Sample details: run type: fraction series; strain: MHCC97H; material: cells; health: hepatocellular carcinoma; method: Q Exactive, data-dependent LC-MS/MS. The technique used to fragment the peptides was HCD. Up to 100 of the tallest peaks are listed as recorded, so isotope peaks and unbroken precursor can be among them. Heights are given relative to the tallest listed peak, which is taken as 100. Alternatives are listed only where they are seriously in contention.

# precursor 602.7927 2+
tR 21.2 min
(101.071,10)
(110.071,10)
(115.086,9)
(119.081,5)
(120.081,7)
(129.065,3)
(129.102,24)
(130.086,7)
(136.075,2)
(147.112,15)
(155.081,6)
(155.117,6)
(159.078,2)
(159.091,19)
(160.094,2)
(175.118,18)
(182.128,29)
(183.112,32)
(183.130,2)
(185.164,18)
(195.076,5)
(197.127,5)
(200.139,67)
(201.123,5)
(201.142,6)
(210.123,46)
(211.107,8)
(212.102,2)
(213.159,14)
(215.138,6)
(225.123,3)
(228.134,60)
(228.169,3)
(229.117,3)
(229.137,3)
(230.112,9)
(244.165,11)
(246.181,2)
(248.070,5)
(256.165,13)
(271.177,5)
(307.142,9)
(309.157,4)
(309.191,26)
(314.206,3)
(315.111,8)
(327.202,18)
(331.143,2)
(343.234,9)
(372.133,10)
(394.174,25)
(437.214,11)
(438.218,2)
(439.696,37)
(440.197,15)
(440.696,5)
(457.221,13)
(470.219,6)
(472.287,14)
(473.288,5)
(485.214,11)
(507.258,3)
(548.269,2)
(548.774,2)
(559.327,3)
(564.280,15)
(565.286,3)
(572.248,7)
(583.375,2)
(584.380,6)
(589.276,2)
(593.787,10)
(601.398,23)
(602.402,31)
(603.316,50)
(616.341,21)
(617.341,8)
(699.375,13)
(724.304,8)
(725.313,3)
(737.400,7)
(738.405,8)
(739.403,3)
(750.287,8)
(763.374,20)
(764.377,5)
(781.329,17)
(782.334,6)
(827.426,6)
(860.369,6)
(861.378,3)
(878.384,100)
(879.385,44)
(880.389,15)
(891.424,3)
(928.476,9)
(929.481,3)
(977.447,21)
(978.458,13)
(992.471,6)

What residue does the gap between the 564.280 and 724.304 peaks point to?
Taking the difference yields 160.024, in agreement with cysteine (C) with carbamidomethylation, residue mass 160.031.

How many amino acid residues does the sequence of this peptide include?
11 residues in total.

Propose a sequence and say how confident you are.
QVVPGC(cam)GISC(cam)K
Confidence in the match: secure
Runners-up: none

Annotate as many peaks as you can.
147.112,y1
307.142,y2
394.174,y3
507.258,y4
564.280,y5
724.304,y6
781.329,y7
878.384,y8
439.696,y8++
977.447,y9
228.134,b2
327.202,b3
129.102,y1-H2O
130.086,y1-NH3
860.369,y8-H2O
210.123,b2-H2O
211.107,b2-NH3
309.191,b3-H2O
101.071,a1
200.139,a2
593.787,prec-H2O++
155.081,internal PG
183.112,internal IS-H2O
197.127,internal VP
201.123,internal IS
248.070,internal SC(cam)
315.111,internal PGC(cam)
331.143,internal C(cam)GI
372.133,internal PGC(cam)G
485.214,internal PGC(cam)GI
572.248,internal PGC(cam)GIS
201.142,a2 iso1
229.137,b2 iso1
440.197,y8++ iso1
440.696,y8++ iso2
565.286,y5 iso1
725.313,y6 iso1
782.334,y7 iso1
861.378,y8-H2O iso1
879.385,y8 iso1
880.389,y8 iso2
978.458,y9 iso1

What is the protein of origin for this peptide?
Copper-transporting ATPase 1 (ATP7A, Q04656), residues 1112 to 1122.

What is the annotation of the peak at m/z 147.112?
The peak at m/z 147.112 is y1: the last residue (K), charge 1+.

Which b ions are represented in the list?
b2 and b3.

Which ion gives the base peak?
That peak, m/z 878.384, is y8: the last 8 residues (PGCGISCK), charge 1+.